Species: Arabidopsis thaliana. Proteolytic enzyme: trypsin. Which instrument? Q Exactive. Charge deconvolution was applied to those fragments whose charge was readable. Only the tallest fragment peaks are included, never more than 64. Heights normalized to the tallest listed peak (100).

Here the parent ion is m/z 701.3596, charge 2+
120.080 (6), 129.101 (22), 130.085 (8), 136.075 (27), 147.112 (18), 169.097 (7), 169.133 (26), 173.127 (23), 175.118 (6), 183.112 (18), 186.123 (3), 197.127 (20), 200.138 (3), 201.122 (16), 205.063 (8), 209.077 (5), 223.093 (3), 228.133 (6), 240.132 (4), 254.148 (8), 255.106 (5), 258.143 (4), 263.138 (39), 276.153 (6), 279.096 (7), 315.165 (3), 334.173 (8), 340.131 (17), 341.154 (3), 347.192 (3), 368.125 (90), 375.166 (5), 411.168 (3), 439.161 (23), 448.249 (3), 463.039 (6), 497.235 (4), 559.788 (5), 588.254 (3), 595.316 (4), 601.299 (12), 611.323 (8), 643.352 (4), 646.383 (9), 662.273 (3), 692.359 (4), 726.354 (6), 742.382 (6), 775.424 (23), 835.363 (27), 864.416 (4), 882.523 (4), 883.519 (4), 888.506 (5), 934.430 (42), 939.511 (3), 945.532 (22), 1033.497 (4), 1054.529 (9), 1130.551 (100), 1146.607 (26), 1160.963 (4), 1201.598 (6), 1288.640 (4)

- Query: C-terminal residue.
  The residue is lysine (K).

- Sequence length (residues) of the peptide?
  Number of residues: 13.

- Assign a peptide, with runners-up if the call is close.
  ISAPVVDLSDEEK
Est. probability: 99%

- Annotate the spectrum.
  y1+ 147.112, y2+ 276.153, y7+ 835.363, y8+ 934.430, y9+ 1033.497, y10+ 1130.551, y11+ 1201.598, y11++ 601.299, b2+ 201.122, y1-H2O+ 129.101, y1-NH3+ 130.085, y2-H2O+ 258.143, b2-H2O+ 183.112, b3-H2O+ 254.148, a2+ 173.127

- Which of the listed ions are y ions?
  y1, y2, y7, y8, y9, y10 and y11.

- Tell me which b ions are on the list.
  b2.